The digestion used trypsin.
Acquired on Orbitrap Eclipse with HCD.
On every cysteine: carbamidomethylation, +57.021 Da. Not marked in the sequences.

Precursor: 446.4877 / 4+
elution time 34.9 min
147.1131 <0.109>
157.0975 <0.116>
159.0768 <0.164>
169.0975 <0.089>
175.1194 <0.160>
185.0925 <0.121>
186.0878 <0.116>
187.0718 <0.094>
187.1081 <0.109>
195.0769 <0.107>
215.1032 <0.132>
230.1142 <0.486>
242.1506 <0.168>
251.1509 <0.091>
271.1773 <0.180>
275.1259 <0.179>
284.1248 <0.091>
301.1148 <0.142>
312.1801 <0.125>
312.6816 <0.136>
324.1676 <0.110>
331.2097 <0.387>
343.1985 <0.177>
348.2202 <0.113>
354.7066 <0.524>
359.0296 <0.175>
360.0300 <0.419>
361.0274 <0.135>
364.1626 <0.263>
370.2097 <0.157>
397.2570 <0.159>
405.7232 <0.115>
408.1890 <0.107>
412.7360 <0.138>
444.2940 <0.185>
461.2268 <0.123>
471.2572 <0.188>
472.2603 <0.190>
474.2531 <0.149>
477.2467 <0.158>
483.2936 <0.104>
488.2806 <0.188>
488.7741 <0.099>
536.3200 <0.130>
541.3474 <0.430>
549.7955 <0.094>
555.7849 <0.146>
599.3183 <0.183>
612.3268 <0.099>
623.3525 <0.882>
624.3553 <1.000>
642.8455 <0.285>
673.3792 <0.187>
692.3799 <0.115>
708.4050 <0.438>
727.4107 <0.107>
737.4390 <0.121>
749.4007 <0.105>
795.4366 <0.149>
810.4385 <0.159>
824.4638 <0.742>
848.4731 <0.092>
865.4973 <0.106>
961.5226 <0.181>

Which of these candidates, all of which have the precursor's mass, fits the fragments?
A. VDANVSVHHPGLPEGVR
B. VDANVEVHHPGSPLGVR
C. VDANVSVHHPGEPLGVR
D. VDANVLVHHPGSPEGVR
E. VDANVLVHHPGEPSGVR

C, i.e. VDANVSVHHPGEPLGVR. Looking at matched b and y ions, we get 12 for A, 10 for B, 14 for C, 8 for D and 8 for E.

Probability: 99%
Interpreted peaks: 175.1194 [y1]; 331.2097 [y3]; 444.2940 [y4]; 541.3474 [y5]; 271.1773 [y5++]; 727.4107 [y7]; 824.4638 [y8]; 412.7360 [y8++]; 961.5226 [y9]; 549.7955 [y10++]; 642.8455 [y12++]; 692.3799 [y13++]; 749.4007 [y14++]; 215.1032 [b2]; 472.2603 [y9-H2O++]; 187.1081 [a2]; 284.1248 [internal PGE]; 301.1148 [internal DAN]; 324.1676 [internal SVH]; 461.2268 [internal SVHH]
Looks chimeric with: TQIQQLPEHIK (3+), giving 147.1131 [y1]; 230.1142 [b2]; 343.1985 [b3]; 397.2570 [y3]; 471.2572 [b4]; 599.3183 [b5]; 623.3525 [y5]